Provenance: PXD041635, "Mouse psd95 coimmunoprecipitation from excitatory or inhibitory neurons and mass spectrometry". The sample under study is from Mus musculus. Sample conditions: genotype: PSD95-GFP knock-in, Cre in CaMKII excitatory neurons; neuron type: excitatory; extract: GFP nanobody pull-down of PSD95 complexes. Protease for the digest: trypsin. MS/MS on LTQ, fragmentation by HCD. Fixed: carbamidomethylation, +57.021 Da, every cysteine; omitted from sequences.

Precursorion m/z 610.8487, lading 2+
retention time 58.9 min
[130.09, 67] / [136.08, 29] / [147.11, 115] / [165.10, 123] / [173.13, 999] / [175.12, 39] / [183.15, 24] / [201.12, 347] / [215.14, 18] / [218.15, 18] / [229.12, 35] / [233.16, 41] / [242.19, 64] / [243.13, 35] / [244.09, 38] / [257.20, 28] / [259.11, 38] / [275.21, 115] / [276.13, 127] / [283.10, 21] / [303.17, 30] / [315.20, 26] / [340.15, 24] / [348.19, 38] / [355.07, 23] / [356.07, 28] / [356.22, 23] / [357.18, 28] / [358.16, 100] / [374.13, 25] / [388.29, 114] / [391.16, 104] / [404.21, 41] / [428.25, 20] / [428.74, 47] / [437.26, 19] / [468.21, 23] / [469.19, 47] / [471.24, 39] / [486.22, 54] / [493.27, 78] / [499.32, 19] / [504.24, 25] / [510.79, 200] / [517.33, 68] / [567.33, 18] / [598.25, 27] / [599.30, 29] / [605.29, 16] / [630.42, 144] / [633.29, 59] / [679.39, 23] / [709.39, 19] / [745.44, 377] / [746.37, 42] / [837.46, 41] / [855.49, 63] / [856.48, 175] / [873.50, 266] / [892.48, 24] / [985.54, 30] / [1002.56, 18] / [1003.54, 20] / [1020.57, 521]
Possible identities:
  SLFQDLELKK | 0.99
Monoisotopic mass: 1219.6812 Da | Mass error: +1.3 ppm | Intensity explained: 82% | Backbone bonds with an ion: 9 of 9 | Source protein: Glutamate receptor 2 (Gria2, P23819) | Location: 194-203 | Organism: Mus musculus | Order taken from the database: none
Matched peaks:
ion	m/z
y1-NH3	130.09
y1	147.11
a2	173.13
b2	201.12
internal-LE-CO	215.14
internal-DL	229.12
internal-LK	242.19
internal-LE	243.13
internal-QD	244.09
y2-H2O	257.20
y2	275.21
internal-FQ	276.13
internal-DLE-H2O	340.15
b3	348.19
internal-LEL	356.22
internal-QDL	357.18
internal-DLE	358.16
y3	388.29
internal-FQD	391.16
y7-H2O++	428.25
y7-NH3++	428.74
y7++	437.26
internal-DLEL	471.24
internal-QDLE	486.22
y4-H2O	499.32
internal-LFQD	504.24
y8++	510.79
y4	517.33
y9++	567.33
y5	630.42
y6	745.44
y7-H2O	855.49
y7-NH3	856.48
y7	873.50
y8-H2O	1002.56
y8-NH3	1003.54
y8	1020.57